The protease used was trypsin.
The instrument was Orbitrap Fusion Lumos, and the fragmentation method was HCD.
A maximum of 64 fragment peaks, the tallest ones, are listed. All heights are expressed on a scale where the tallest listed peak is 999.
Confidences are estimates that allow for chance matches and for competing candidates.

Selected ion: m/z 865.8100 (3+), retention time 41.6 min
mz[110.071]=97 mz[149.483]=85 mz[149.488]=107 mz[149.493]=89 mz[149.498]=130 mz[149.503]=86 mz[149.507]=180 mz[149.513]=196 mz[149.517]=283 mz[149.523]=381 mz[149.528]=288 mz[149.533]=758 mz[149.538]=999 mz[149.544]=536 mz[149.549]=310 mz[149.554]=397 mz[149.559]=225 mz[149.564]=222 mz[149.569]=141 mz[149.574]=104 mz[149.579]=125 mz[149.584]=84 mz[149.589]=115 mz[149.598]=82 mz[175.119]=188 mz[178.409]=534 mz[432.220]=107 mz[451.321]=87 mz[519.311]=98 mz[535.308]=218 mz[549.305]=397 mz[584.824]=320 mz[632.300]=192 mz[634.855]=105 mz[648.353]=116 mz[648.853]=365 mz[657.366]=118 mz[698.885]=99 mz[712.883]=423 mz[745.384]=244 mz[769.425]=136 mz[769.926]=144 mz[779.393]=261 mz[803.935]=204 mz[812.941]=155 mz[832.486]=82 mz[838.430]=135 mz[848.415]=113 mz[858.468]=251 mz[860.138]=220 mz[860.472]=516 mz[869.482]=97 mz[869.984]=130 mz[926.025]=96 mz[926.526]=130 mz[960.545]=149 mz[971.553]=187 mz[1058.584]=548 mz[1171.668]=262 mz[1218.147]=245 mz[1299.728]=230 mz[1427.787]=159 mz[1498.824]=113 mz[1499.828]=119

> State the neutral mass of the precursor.
2594.408 Da, the result of (m/z minus 1.00728) times 3.

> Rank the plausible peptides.
(+304.21)-RLEEQHAQQLSLLIAEQER
Est. probability: 0.99

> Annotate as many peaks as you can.
- 175.119: y1
- 432.220: y3
- 632.300: y5
- 745.384: y6
- 858.468: y7
- 971.553: y8
- 1058.584: y9
- 1171.668: y10
- 1299.728: y11
- 1427.787: y12
- 1498.824: y13
- 832.486: b4
- 960.545: b5
- 549.305: b6++
- 584.824: b7++
- 648.853: b8++
- 712.883: b9++
- 769.425: b10++
- 812.941: b11++
- 869.482: b12++
- 926.025: b13++
- 803.935: b11-H2O++
- 860.472: b12-H2O++
- 860.138: p-NH3+++
- 110.071: immonium H
- 769.926: b10++ M+1
- 869.984: b12++ M+1
- 926.526: b13++ M+1
- 1499.828: y13 M+1

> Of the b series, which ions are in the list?
b4, b5, b6, b7, b8, b9, b10, b11, b12 and b13.